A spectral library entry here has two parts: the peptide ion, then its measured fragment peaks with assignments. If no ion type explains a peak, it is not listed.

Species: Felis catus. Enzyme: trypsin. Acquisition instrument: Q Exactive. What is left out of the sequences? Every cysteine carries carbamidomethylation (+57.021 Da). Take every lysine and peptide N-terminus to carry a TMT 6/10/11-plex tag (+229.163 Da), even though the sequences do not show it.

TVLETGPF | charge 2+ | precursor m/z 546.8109
peak_mz=102.06 intensity=77 assignment=imm. E
peak_mz=120.08 intensity=200 assignment=imm. F
peak_mz=155.08 intensity=244 assignment=internal GP
peak_mz=166.09 intensity=47 assignment=y1
peak_mz=230.17 intensity=466 assignment=tag ion
peak_mz=263.14 intensity=999 assignment=y2
peak_mz=303.22 intensity=71 assignment=a1
peak_mz=320.16 intensity=94 assignment=y3
peak_mz=331.22 intensity=302 assignment=b1
peak_mz=412.28 intensity=56 assignment=b2-H2O
peak_mz=430.29 intensity=522 assignment=b2
peak_mz=515.37 intensity=59 assignment=a3
peak_mz=543.37 intensity=445 assignment=b3
peak_mz=644.42 intensity=106 assignment=a4
peak_mz=672.41 intensity=434 assignment=b4
peak_mz=745.47 intensity=54 assignment=a5
peak_mz=755.44 intensity=56 assignment=b5-H2O
peak_mz=773.46 intensity=157 assignment=b5
peak_mz=812.47 intensity=119 assignment=b6-H2O
peak_mz=830.48 intensity=229 assignment=b6
ID confidence: 99%

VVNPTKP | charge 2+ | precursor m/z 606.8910
peak_mz=230.17 intensity=999 assignment=tag ion
peak_mz=301.24 intensity=109 assignment=a1
peak_mz=329.24 intensity=171 assignment=b1
peak_mz=428.31 intensity=78 assignment=b2
peak_mz=473.33 intensity=52 assignment=y2
peak_mz=542.35 intensity=125 assignment=b3
peak_mz=549.36 intensity=74 assignment=b6++
peak_mz=574.37 intensity=17 assignment=y3
peak_mz=671.43 intensity=106 assignment=y4
peak_mz=785.47 intensity=55 assignment=y5
peak_mz=884.53 intensity=41 assignment=y6
ID confidence: 99%

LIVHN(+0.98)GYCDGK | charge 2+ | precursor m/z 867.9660
peak_mz=110.07 intensity=183 assignment=imm. H
peak_mz=230.17 intensity=999 assignment=tag ion
peak_mz=315.26 intensity=224 assignment=a1
peak_mz=343.25 intensity=554 assignment=b1
peak_mz=376.27 intensity=144 assignment=y1
peak_mz=428.34 intensity=51 assignment=a2
peak_mz=433.30 intensity=510 assignment=y2
peak_mz=456.34 intensity=524 assignment=b2
peak_mz=527.41 intensity=33 assignment=a3
peak_mz=555.41 intensity=367 assignment=b3
peak_mz=664.47 intensity=48 assignment=a4
peak_mz=692.47 intensity=162 assignment=b4
peak_mz=708.35 intensity=37 assignment=y4
peak_mz=807.49 intensity=259 assignment=b5
peak_mz=858.96 intensity=37 assignment=prec-H2O++
peak_mz=859.45 intensity=95 assignment=prec-NH3++
peak_mz=928.44 intensity=347 assignment=y6
peak_mz=1026.44 intensity=33 assignment=y7-NH3
peak_mz=1043.47 intensity=220 assignment=y7
peak_mz=1279.59 intensity=40 assignment=y9
peak_mz=1302.64 intensity=41 assignment=b9
ID confidence: 99%